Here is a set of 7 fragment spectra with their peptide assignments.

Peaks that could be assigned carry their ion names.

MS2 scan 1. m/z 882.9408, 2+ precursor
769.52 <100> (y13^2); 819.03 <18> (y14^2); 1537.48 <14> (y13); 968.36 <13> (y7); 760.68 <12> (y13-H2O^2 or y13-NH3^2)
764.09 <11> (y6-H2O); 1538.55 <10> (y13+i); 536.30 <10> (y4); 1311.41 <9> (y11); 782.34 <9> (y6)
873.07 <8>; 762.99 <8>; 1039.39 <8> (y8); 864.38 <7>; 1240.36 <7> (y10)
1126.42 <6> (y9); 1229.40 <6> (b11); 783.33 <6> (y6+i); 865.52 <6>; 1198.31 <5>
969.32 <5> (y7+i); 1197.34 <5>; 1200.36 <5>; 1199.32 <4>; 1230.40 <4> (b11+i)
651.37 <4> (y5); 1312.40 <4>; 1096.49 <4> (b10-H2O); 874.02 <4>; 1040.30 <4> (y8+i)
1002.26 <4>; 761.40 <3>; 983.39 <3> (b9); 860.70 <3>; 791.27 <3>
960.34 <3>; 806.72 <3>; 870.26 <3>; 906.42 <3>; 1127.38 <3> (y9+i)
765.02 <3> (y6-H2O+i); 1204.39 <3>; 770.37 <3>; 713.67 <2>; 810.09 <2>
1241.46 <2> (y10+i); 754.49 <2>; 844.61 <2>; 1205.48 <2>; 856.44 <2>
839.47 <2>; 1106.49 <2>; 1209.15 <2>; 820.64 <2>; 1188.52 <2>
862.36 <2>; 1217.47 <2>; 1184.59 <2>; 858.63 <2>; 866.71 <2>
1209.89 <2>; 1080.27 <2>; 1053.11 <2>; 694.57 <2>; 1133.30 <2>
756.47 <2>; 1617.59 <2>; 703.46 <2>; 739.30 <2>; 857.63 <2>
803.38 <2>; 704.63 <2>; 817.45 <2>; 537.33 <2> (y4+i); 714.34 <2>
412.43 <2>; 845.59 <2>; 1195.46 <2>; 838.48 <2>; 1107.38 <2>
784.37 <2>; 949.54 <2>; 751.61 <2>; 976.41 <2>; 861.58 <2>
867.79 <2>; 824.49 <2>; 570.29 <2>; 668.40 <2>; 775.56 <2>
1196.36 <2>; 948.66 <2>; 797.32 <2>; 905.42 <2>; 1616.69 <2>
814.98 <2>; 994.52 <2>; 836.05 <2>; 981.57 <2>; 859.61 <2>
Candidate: KVPEANSAWMDTFIR
Confidence: 99%

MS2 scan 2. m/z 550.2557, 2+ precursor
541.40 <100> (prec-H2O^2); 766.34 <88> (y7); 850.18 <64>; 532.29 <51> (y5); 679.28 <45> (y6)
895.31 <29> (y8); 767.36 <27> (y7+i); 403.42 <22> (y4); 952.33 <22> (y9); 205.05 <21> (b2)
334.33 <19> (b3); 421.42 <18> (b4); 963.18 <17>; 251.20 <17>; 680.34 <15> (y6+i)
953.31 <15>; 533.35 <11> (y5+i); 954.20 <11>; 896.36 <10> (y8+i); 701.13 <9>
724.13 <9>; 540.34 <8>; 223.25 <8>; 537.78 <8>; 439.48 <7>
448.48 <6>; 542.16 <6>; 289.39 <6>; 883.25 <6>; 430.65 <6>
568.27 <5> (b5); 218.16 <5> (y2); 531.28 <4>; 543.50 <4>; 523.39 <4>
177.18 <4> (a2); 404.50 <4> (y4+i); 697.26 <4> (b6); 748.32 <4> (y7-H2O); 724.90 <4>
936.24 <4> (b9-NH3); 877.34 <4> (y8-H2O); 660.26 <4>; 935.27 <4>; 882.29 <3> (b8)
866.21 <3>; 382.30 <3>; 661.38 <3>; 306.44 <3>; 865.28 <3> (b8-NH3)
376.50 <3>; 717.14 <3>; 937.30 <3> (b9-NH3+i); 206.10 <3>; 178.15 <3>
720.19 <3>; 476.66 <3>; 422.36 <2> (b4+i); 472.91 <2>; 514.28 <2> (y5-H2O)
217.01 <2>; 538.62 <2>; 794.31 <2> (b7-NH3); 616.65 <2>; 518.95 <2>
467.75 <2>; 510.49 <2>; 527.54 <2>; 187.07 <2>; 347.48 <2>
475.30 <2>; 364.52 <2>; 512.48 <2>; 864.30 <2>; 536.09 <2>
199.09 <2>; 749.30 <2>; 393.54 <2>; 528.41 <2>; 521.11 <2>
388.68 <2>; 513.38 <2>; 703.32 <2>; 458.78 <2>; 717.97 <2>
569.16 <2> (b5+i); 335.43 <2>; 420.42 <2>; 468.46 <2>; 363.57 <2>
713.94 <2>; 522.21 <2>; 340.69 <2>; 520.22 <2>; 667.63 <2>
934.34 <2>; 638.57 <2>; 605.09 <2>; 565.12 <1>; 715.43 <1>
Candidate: FGESFENAAK
Confidence: 99%

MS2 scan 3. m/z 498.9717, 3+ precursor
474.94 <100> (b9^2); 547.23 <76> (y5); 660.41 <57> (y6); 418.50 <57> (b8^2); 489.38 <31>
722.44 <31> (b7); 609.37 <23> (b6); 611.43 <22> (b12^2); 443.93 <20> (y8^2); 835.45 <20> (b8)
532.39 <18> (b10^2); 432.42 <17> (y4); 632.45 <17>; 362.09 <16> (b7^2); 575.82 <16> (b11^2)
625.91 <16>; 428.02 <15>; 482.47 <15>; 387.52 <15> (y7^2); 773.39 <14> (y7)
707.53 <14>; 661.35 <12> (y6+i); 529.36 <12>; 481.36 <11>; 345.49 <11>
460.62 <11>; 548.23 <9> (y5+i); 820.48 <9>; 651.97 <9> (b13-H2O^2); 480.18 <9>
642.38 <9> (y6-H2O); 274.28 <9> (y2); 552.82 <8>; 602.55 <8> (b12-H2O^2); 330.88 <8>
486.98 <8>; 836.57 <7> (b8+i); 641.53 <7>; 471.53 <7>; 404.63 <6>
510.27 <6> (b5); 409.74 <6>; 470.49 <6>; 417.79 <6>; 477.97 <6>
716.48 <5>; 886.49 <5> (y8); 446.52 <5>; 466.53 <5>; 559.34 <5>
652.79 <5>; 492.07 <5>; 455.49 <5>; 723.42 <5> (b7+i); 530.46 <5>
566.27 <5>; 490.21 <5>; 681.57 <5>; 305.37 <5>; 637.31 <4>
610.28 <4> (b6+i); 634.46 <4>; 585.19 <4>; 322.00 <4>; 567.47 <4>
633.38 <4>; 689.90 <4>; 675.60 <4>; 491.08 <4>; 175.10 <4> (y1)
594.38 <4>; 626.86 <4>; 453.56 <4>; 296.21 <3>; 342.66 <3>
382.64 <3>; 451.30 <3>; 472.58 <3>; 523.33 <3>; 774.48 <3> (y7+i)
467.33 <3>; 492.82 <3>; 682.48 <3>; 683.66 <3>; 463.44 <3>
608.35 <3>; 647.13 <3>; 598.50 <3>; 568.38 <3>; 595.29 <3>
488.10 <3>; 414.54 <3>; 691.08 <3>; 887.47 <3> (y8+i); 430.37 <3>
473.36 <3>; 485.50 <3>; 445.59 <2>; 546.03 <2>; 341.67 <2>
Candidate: KVPNAVLILDSAVR
Confidence: 99%

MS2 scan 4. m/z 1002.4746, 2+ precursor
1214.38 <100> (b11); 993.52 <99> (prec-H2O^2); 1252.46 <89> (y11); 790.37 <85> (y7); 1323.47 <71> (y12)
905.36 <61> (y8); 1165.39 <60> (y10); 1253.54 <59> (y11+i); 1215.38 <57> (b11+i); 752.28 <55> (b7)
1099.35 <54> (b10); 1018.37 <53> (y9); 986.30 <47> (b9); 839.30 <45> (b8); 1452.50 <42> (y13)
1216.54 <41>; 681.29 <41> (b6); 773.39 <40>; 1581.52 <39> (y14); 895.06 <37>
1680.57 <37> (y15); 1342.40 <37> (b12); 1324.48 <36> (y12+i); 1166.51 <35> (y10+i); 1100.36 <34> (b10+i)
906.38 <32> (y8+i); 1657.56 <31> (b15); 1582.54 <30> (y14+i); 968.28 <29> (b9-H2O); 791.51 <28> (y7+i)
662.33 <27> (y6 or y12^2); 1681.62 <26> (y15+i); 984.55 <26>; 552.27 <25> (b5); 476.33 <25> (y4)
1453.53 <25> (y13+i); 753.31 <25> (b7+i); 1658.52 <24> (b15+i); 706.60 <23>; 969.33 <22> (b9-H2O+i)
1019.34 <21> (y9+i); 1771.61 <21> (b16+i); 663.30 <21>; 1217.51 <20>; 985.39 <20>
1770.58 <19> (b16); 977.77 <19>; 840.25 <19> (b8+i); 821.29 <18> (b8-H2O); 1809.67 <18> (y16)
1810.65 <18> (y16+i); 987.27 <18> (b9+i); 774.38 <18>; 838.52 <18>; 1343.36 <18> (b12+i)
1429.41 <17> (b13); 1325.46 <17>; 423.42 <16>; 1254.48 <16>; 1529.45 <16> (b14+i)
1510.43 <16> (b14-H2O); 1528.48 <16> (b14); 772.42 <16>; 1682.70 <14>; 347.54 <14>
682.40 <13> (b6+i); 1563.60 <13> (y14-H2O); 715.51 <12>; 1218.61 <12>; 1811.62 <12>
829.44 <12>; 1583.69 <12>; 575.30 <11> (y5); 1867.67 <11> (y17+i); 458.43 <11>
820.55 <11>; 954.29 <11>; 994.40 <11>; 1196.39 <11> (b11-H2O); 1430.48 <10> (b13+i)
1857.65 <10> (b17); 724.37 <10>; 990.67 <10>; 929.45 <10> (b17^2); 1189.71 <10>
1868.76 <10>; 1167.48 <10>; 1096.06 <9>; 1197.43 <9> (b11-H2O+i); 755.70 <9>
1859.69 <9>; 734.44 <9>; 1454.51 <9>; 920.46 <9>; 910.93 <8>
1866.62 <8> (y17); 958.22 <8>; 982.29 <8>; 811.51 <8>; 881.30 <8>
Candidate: HGEVEEASFLDQSVELSK
Confidence: 90%

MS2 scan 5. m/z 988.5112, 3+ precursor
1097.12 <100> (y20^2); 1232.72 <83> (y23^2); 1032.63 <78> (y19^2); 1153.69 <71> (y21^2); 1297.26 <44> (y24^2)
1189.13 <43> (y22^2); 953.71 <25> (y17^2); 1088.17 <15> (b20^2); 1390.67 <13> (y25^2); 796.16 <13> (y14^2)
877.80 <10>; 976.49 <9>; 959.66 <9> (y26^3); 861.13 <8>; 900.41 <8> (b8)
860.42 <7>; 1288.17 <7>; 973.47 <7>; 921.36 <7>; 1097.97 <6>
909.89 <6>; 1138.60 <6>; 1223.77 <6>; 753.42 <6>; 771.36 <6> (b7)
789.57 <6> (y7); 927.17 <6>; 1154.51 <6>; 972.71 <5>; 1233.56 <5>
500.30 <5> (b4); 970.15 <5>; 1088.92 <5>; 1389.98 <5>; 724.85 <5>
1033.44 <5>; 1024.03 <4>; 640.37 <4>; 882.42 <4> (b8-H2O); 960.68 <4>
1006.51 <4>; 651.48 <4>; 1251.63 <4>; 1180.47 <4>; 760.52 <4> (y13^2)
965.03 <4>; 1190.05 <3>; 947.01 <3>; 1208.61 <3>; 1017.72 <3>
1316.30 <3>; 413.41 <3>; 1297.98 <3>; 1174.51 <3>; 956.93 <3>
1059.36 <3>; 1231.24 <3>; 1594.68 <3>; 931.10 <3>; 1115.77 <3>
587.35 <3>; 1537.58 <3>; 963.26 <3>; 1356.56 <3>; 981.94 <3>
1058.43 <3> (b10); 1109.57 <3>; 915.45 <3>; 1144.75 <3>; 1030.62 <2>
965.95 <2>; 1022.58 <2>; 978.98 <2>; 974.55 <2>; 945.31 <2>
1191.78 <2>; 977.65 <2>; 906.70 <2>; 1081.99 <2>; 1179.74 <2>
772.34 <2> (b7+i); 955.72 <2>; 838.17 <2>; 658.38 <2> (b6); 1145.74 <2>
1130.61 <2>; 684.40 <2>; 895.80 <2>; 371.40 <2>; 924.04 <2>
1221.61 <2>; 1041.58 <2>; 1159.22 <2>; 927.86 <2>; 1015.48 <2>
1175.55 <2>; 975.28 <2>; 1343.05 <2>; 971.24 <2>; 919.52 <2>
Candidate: SPWESALETGSVEAAFQEVRPPLLPPR
Confidence: 99%

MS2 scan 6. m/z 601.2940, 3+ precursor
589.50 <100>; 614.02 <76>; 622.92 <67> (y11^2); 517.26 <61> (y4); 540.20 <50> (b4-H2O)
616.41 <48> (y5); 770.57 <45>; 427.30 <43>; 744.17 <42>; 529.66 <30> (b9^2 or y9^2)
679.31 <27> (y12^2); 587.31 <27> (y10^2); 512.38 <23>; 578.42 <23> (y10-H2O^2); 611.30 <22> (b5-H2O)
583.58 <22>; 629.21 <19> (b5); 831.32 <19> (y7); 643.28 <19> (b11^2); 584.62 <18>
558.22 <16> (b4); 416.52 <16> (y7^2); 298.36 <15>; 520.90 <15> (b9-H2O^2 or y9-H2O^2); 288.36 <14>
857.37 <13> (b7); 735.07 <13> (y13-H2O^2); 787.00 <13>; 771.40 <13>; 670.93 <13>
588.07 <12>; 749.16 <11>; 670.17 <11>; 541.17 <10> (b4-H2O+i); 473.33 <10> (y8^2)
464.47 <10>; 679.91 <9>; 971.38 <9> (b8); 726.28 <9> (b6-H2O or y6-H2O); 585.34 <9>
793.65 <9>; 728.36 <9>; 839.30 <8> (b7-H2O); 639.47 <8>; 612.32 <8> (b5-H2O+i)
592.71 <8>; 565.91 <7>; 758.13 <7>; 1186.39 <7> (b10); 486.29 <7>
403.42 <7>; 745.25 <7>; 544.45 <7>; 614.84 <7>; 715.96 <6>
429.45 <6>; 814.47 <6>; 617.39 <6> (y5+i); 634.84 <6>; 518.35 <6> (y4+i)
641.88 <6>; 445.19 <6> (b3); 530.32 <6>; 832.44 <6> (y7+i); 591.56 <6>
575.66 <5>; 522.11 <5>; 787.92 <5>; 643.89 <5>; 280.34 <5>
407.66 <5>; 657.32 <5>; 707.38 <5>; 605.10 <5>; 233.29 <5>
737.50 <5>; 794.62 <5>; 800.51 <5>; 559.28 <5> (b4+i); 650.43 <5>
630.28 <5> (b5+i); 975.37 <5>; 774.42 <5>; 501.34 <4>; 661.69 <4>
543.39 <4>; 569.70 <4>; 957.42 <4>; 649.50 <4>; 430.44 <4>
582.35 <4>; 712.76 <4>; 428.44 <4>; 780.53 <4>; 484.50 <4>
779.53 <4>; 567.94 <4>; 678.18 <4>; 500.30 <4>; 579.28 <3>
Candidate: EWEIADLNSQVNDLR
Confidence: 99%

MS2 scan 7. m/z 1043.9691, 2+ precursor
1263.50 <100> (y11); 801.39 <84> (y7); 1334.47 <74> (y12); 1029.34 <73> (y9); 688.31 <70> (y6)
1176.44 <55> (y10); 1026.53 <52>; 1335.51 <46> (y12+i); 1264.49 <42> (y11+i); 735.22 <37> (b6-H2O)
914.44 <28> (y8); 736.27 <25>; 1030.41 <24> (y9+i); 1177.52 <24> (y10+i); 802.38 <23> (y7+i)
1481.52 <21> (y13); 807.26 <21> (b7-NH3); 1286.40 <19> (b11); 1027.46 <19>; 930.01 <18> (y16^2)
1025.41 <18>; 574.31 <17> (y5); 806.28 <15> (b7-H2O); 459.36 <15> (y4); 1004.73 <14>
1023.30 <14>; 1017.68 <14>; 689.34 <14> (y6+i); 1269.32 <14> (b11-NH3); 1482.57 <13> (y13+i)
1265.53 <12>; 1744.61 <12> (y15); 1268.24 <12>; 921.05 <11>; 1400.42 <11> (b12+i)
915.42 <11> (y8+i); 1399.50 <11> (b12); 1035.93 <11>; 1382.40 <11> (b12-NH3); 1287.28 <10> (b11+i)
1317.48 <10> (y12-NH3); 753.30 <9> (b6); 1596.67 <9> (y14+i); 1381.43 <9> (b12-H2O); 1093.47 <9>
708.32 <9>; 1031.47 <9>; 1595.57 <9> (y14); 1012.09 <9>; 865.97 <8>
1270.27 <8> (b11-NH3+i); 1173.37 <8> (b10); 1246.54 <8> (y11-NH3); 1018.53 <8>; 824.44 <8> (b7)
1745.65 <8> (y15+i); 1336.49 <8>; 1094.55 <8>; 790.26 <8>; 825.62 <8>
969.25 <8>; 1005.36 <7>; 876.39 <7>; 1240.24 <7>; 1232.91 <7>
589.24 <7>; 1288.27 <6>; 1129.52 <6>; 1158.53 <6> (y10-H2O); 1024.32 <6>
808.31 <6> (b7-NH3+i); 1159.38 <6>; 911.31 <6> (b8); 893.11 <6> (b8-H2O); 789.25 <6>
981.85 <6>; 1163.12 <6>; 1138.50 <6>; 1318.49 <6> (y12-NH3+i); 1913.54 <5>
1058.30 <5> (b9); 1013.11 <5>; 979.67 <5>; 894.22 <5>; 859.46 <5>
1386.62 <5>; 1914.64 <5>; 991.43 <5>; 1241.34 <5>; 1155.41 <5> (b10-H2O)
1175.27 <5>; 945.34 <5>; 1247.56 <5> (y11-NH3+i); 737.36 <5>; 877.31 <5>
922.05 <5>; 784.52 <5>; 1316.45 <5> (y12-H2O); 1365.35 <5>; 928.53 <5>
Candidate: EVNC(+45.99)NFASFDILNDNAVR
Confidence: 99%

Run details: The analysed material came from Bemisia tabaci. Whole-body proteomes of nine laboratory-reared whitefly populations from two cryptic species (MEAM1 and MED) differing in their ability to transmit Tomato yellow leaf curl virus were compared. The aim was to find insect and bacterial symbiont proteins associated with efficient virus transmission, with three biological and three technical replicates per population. Sample conditions: material: whole adult insects; medium: cotton seedlings. Proteins were subjected to digestion with trypsin. Mass spectrometer used: LTQ Orbitrap Velos. Expect fragment mass errors of up to 0.5 m/z.